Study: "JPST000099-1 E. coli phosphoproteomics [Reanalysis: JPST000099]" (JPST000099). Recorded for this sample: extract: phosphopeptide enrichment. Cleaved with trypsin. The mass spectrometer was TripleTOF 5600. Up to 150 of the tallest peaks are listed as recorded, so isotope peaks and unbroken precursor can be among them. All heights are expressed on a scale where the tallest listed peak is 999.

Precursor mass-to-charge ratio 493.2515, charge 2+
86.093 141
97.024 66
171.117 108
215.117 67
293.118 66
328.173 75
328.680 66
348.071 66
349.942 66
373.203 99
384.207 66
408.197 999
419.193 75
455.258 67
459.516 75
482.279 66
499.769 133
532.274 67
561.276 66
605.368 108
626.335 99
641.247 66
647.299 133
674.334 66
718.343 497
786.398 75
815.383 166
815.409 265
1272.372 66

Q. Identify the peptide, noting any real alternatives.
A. GIPADLEDR
ID confidence: firm, 99%

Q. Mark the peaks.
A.
419.193 → y3
532.274 → y4
647.299 → y5
718.343 → y6
815.383 → y7
408.197 → y7++

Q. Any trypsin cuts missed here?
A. There are none.

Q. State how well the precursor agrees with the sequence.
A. The theoretical m/z is 493.2511, which gives an error of +0.8 ppm.